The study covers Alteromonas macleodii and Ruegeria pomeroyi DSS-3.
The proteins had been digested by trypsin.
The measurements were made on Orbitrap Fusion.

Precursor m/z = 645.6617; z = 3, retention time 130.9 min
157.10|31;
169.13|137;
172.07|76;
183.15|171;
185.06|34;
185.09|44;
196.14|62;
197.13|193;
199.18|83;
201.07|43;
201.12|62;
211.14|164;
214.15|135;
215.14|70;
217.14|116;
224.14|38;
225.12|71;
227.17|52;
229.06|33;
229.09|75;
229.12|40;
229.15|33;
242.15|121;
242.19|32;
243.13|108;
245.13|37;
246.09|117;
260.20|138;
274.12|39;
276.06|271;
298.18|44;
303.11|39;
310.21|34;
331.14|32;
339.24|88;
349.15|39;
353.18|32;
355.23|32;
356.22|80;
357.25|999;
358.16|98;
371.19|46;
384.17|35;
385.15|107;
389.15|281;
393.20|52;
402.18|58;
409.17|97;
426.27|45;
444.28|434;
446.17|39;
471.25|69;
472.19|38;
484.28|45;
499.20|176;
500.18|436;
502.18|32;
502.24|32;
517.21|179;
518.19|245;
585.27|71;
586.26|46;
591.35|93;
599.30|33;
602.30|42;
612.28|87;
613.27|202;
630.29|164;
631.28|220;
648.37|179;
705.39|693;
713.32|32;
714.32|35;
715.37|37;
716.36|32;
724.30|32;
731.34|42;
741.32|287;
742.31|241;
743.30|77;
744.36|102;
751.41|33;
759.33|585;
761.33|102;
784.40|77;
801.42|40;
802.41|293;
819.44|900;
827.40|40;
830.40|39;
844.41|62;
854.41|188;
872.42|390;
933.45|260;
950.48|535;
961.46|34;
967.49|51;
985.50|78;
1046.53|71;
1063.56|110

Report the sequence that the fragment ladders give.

Converting the precursor at m/z 645.6617 (3+) to neutral mass gives 1933.963 Da.

y ladder, read from the C-terminal end, beginning with water plus a proton (19.018):
y2 260.20: +241.18 = tentatively K + L/I, order unknown
y3 357.25: +97.05 = P
y4 444.28: +87.03 = S
y5 591.35: +147.07 = F
y6 648.37: +57.02 = G
y7 705.39: +57.02 = G
y8 819.44: +114.05 = N
y9 950.48: +131.04 = M
y10 1063.56: +113.08 = L/I
The last y ion falls 871.41 short of MH+, which corresponds to a stretch of undetermined residues

The b-ion series, read from the N-terminus, with a start of 1.007 (one proton):
b2 242.15: +241.14 = tentatively L/I + Q, order unknown
b3 402.18: +160.03 = C(+57.02)
b4 517.21: +115.03 = D
b5 630.29: +113.08 = L/I
b6 759.33: +129.04 = E
b7 872.42: +113.09 = L/I
b8 985.50: +113.08 = L/I

These singly charged ions give only part of the sequence: (241.14 Da)C[+57.0215]DLELLMNGGFSP(241.18 Da). L is written for L/I.

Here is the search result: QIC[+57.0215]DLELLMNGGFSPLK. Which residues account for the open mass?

QI weighs 241.143, for the gap of 241.14.
LK weighs 241.179, for the gap of 241.18.
Its calculated mass is 1933.964 Da, and the precursor gives 1933.963.

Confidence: very high, 99%
Ions assigned: 157.10 (internal SP-CO), 172.07 (internal NG), 183.15 (internal PL-CO), 185.09 (internal SP), 199.18 (internal LL-CO), 201.12 (internal DL-CO), 211.14 (internal PL), 214.15 (a2), 215.14 (internal LE-CO), 217.14 (internal LM-CO), 224.14 (b2-H2O), 225.12 (b2-NH3), 227.17 (internal LL), 229.09 (internal NGG), 229.12 (internal DL), 242.15 (b2), 242.19 (y2-H2O), 243.13 (internal LE), 245.13 (internal LM), 246.09 (internal MN), 260.20 (y2), 274.12 (internal IC[+57.0215]), 276.06 (internal C[+57.0215]D), 298.18 (internal SPL), 303.11 (internal MNG), 339.24 (y3-H2O), 349.15 (internal GGFS), 356.22 (internal LEL), 357.25 (y3), 358.16 (internal DLE), 384.17 (b3-H2O), 385.15 (b3-NH3), 389.15 (internal IC[+57.0215]D), 402.18 (b3), 426.27 (y4-H2O), 444.28 (y4), 499.20 (b4-H2O), 500.18 (b4-NH3), 502.24 (internal IC[+57.0215]DL), 517.21 (b4), 518.19 (internal C[+57.0215]DLE), 591.35 (y5), 602.30 (a5), 612.28 (b5-H2O), 613.27 (b5-NH3), 630.29 (b5), 648.37 (y6), 705.39 (y7), 731.34 (a6), 741.32 (b6-H2O), 759.33 (b6), 801.42 (y8-H2O), 802.41 (y8-NH3), 819.44 (y8), 854.41 (b7-H2O), 872.42 (b7), 933.45 (y9-NH3), 950.48 (y9), 967.49 (b8-H2O), 985.50 (b8), 1046.53 (y10-NH3), 1063.56 (y10)